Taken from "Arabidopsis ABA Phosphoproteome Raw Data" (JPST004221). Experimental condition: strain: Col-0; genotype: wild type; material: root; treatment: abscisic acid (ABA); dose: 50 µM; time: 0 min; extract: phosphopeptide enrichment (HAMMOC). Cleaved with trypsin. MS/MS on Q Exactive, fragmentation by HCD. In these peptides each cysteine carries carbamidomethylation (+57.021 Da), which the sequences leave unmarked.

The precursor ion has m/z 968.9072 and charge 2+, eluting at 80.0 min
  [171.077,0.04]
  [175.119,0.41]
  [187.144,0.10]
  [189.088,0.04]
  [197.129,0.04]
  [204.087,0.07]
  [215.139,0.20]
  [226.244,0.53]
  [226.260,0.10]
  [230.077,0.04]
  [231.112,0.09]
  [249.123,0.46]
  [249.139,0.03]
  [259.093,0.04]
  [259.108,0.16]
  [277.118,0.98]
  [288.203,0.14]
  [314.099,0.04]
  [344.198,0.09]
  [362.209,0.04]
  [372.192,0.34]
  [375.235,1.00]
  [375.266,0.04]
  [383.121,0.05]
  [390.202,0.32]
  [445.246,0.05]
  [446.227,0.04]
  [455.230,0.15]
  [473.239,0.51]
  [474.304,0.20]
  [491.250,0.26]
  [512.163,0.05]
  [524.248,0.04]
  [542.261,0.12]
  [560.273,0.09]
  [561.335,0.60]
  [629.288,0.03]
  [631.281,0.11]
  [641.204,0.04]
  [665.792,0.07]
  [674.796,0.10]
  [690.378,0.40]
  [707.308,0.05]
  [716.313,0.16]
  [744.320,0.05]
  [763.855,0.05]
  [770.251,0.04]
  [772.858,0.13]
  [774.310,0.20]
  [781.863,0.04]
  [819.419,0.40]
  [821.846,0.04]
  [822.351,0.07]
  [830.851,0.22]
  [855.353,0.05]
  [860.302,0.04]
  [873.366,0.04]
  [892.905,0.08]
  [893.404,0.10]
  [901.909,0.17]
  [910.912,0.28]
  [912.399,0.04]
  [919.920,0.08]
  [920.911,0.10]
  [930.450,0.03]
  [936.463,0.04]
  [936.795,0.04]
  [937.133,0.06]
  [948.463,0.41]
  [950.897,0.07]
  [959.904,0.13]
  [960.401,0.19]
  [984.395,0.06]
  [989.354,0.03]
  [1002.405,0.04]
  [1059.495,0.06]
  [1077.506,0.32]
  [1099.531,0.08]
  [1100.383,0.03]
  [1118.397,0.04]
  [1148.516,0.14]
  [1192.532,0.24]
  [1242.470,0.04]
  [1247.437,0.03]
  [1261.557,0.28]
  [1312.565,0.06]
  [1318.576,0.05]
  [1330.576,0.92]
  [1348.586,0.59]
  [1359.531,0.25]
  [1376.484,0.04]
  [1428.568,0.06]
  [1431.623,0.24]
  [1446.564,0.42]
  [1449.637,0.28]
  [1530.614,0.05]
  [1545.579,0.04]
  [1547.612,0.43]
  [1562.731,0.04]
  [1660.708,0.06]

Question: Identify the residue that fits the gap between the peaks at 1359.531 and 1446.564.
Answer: Subtraction gives 87.033, which matches the residue mass of serine (S) (87.032).

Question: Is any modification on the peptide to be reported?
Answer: Yes. Present: phosphorylation on S6.

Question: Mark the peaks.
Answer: 175.119 is y1; 288.203 is y2; 375.235 is y3; 474.304 is y4; 561.335 is y5; 690.378 is y6; 819.419 is y7; 948.463 is y8; 1077.506 is y9; 1192.532 is y10; 1359.531 is y11; 1446.564 is y12; 1547.612 is y13; 774.310 is y13++; 1660.708 is y14; 830.851 is y14++; 277.118 is b2; 390.202 is b3; 491.250 is b4; 860.302 is b7; 989.354 is b8; 1118.397 is b9; 1247.437 is b10; 1376.484 is b11; 930.450 is y8-H2O; 1059.495 is y9-H2O; 1261.557 is y11-H3PO4; 631.281 is y11-H3PO4++; 1348.586 is y12-H3PO4; 674.796 is y12-H3PO4++; 1449.637 is y13-H3PO4; 1562.731 is y14-H3PO4; 781.863 is y14-H3PO4++; 821.846 is y14-H2O++; 259.108 is b2-H2O; 372.192 is b3-H2O; 473.239 is b4-H2O; 560.273 is b5-H2O; 1100.383 is b9-H2O; 249.123 is a2; 362.209 is a3; 919.920 is parent-H3PO4++; 959.904 is parent-H2O++; 960.401 is parent-NH3++; 171.077 is int(TS-H2O); 187.144 is int(LT-CO); 189.088 is int(TS); 197.129 is int(LT-H2O); 215.139 is int(LT); 259.093 is int(EE); 822.351 is y14-H2O++ M+1

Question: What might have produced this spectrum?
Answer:
- EFLTSS(ph)DEEEESVSIR - almost certain, 99%

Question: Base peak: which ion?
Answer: m/z 375.235: y3, the last 3 residues (SIR), charge 1+.

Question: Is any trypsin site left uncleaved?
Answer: No missed sites.